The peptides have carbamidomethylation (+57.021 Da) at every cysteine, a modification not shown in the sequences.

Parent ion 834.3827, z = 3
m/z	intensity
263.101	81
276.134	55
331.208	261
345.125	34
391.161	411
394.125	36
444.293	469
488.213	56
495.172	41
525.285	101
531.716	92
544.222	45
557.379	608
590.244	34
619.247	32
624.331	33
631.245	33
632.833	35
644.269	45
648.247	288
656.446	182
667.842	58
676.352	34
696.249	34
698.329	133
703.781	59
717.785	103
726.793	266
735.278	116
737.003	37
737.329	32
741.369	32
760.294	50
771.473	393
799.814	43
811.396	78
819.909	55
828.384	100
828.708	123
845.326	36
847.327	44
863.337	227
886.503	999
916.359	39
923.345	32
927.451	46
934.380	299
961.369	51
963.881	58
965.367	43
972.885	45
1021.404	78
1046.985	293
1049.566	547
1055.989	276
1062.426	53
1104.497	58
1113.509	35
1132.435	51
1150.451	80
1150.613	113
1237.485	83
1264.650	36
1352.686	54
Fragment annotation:
| m/z | ion |
|---|---|
| 331.208 | y3 |
| 444.293 | y4 |
| 557.379 | y5 |
| 656.446 | y6 |
| 771.473 | y7 |
| 886.503 | y8 |
| 1049.566 | y9 |
| 525.285 | y9++ |
| 1150.613 | y10 |
| 1264.650 | y11 |
| 632.833 | y11++ |
| 676.352 | y12++ |
| 819.909 | y15++ |
| 927.451 | y17++ |
| 1055.989 | y19++ |
| 1113.509 | y20++ |
| 276.134 | b3 |
| 391.161 | b4 |
| 488.213 | b5 |
| 648.247 | b6 |
| 735.278 | b7 |
| 863.337 | b8 |
| 934.380 | b9 |
| 1021.404 | b10 |
| 1150.451 | b11 |
| 1237.485 | b12 |
| 667.842 | y12-NH3++ |
| 811.396 | y15-NH3++ |
| 1046.985 | y19-H2O++ |
| 1104.497 | y20-H2O++ |
| 845.326 | b8-H2O |
| 916.359 | b9-H2O |
| 1132.435 | b11-H2O |
| 828.384 | parent-H2O+++ |
| 828.708 | parent-NH3+++ |
| 263.101 | internal FD |
| 345.125 | internal PCS |
| 394.125 | internal YDD |
| 495.172 | internal TYDD |
| 544.222 | internal PCSQA |
Ranking:
  GAFDPCSQASESNTYDDVLLGVR: 99%
Modifications: only the fixed ones
Precursor error: +3.5 ppm
Matched intensity: 83%
Cleavages seen: 18 of 22
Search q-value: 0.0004
Precursor neutral mass: 2500.126 Da

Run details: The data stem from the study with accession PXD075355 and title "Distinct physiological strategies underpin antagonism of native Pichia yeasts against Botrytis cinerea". The study's record names Pichia kudriavzevii and Pichia kluyveri. Sample conditions: material: cells from culture; treatment: mono-culture. Enzymatic digestion was performed using trypsin. Spectra from timsTOF Pro.